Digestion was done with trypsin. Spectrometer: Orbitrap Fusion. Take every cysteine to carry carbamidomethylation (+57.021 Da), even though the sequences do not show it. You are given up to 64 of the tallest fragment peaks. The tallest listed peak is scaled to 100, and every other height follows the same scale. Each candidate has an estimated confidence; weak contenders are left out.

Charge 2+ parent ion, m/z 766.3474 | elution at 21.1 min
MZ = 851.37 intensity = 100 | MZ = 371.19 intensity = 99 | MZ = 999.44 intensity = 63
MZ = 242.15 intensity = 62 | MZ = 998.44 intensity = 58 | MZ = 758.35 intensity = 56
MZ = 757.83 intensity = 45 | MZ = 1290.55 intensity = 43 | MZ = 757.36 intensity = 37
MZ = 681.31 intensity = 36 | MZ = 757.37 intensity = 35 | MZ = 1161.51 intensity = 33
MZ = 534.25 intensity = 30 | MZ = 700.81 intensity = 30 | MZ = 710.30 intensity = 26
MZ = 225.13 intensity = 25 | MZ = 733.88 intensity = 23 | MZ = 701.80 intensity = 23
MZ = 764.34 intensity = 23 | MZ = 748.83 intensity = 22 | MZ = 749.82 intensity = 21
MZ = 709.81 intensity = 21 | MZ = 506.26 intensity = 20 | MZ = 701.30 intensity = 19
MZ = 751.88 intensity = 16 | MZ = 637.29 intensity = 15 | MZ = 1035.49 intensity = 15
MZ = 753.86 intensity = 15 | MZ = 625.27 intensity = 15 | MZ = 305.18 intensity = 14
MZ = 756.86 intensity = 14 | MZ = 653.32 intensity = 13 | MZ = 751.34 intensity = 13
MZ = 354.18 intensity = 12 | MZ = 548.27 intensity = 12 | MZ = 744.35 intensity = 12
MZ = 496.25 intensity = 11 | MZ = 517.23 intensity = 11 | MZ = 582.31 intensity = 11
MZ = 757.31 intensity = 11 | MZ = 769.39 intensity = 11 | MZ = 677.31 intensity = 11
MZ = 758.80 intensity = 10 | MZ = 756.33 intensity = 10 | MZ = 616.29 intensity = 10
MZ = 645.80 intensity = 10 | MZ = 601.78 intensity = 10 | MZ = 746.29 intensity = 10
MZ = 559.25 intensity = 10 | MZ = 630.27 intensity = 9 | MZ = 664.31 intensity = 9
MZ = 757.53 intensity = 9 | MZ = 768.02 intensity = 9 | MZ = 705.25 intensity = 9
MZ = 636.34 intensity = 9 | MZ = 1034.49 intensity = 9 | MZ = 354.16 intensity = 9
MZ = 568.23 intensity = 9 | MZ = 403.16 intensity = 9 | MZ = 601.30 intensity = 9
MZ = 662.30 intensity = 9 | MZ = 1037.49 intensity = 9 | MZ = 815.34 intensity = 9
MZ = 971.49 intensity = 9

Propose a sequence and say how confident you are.
LQEYFSSENETGK [99%]

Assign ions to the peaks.
305.18 is y3 +TGK, 548.27 is y5 +NE, 677.31 is y6 +E, 764.34 is y7 +S, 851.37 is y8 +S, 998.44 is y9 +F, 1161.51 is y10 +Y, 1290.55 is y11 +E, 709.81 is y12^2 +Q, 242.15 is b2 +LQ, 371.19 is b3 +E, 534.25 is b4 +Y, 681.31 is b5 +F, 700.81 is y12-H2O^2, 701.30 is y12-NH3^2, 225.13 is b2-NH3, 354.16 is b3-NH3, 517.23 is b4-NH3, 664.31 is b5-NH3, 506.26 is a4, 757.36 is precursor-H2O^2, 757.83 is precursor-NH3^2, 701.80 is y12-NH3^2 M+1, 999.44 is y9 M+1

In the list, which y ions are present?
y3, y5, y6, y7, y8, y9, y10, y11 and y12.